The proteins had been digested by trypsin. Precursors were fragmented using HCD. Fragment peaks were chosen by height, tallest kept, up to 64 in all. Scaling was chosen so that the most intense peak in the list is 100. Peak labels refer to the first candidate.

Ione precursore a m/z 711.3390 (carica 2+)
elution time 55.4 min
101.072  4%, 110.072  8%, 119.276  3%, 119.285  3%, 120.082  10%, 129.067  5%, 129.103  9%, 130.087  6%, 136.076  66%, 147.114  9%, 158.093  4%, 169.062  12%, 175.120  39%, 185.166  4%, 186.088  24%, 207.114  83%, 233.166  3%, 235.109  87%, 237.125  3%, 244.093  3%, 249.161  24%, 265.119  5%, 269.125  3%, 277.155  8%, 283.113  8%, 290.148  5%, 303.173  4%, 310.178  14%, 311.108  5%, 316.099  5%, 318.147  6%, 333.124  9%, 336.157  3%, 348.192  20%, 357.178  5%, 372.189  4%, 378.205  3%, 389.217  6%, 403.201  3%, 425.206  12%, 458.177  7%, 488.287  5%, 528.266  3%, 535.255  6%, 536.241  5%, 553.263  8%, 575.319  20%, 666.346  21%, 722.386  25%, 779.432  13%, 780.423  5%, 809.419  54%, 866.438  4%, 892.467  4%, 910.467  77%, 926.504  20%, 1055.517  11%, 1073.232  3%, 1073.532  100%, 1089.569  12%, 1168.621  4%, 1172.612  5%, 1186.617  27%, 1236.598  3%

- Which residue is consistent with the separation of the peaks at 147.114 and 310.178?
  The gap equals 163.064 and corresponds to tyrosine (Y), which has a residue mass of 163.063.

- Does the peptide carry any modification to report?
  Yes, it bears oxidation on M3.

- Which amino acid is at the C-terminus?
  Lysine, written K.

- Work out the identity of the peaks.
  136.076 is Y immonium; 186.088 is b(2); 666.346 is y(5); 926.504 is y(7); 310.178 is y(2); 779.432 is y(6); 169.062 is b(2)-17; 1089.569 is y(8); 425.206 is y(3); 120.082 is F immonium; 147.114 is y(1); 129.103 is y(1)-18; 333.124 is b(3); 553.263 is y(4); 458.177 is internal-M[Oxidation]YF; 130.087 is y(1)-17; 535.255 is y(4)-18; 357.178 is internal-LQD; 536.241 is y(4)-17; 316.099 is b(3)-17; 101.072 is Q immonium; 158.093 is a(2); 269.125 is b(3)-64; 1236.598 is y(9)

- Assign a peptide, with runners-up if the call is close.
  #1 GQM[Oxidation]YFILQDYK: 90%

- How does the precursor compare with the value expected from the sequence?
  Theory gives m/z 711.3421; the error is then -4.4 ppm.

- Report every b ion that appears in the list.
  b2 and b3.

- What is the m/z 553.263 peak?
  The identity of the m/z 553.263 peak is y(4): the last 4 residues (QDYK), charge 1+.